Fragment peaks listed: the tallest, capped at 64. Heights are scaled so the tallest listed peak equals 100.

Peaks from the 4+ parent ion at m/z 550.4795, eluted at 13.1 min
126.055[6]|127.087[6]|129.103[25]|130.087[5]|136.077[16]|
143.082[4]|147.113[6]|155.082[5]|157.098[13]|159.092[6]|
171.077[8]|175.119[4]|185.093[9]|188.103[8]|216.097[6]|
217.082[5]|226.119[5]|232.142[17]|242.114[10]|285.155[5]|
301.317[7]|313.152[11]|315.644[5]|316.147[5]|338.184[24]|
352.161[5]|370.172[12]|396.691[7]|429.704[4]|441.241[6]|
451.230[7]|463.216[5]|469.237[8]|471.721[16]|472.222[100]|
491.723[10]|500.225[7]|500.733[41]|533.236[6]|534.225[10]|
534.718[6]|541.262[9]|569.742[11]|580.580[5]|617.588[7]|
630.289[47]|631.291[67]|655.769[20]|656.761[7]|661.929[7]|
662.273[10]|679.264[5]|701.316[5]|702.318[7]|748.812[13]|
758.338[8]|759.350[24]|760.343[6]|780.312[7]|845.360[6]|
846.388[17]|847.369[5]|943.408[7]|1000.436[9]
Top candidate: NTDEDKWGDAC(+57.02)DNC(+57.02)RSQK (confidence 90%)
PTMs: carbamidomethylation on C11 and carbamidomethylation on C14 | Elemental formula: C85H131N29O36S2 | Theoretical neutral mass: 2197.8753 Da | Explained intensity: 17% | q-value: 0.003 | From protein: Cartilage oligomeric matrix protein (COMP, P49747) | Taxon: Homo sapiens | Order not shown by the fragments: N1-T2, D3-E4, D5-K6, G8-D9, C11-D12, N13-Q17
Labelled peaks:
126.055[6] [unassigned]|127.087[6] [unassigned]|129.103[25] [y1-H2O]|130.087[5] [y1-NH3]|136.077[16] [unassigned]|
143.082[4] [unassigned]|147.113[6] [y1]|155.082[5] [unassigned]|157.098[13] [unassigned]|159.092[6] [W immonium]|
171.077[8] [unassigned]|175.119[4] [unassigned]|185.093[9] [unassigned]|188.103[8] [a2]|216.097[6] [b2]|
217.082[5] [unassigned]|226.119[5] [unassigned]|232.142[17] [unassigned]|242.114[10] [unassigned]|285.155[5] [unassigned]|
301.317[7] [unassigned]|313.152[11] [unassigned]|315.644[5] [unassigned]|316.147[5] [unassigned]|338.184[24] [unassigned]|
352.161[5] [unassigned]|370.172[12] [unassigned]|396.691[7] [y6²⁺]|429.704[4] [unassigned]|441.241[6] [unassigned]|
451.230[7] [unassigned]|463.216[5] [unassigned]|469.237[8] [unassigned]|471.721[16] [unassigned]|472.222[100] [unassigned]|
491.723[10] [unassigned]|500.225[7] [unassigned]|500.733[41] [unassigned]|533.236[6] [unassigned]|534.225[10] [y8²⁺]|
534.718[6] [unassigned]|541.262[9] [unassigned]|569.742[11] [y9²⁺]|580.580[5] [y14³⁺]|617.588[7] [unassigned]|
630.289[47] [unassigned]|631.291[67] [unassigned]|655.769[20] [y11²⁺]|656.761[7] [unassigned]|661.929[7] [y16³⁺]|
662.273[10] [unassigned]|679.264[5] [unassigned]|701.316[5] [unassigned]|702.318[7] [unassigned]|748.812[13] [y12²⁺]|
758.338[8] [unassigned]|759.350[24] [unassigned]|760.343[6] [unassigned]|780.312[7] [unassigned]|845.360[6] [unassigned]|
846.388[17] [unassigned]|847.369[5] [unassigned]|943.408[7] [unassigned]|1000.436[9] [unassigned]

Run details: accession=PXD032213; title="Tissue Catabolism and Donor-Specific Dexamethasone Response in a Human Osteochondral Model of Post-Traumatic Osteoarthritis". The sample analysed here came from Homo sapiens. Recorded for this sample: material: explant culture medium; clinical group: normal (Collins grade 0-1); treatment: mechanical injury + TNF-alpha/IL-6/sIL-6R; dose: 60% strain impact; 25 ng/mL TNF-alpha + 50 ng/mL IL-6 + 250 ng/mL sIL-6R; time: pooled medium days 3-21; medium: low-glucose phenol red-free DMEM. The proteins were cleaved with trypsin. Instrument: Q Exactive HF-X; fragmentation: HCD.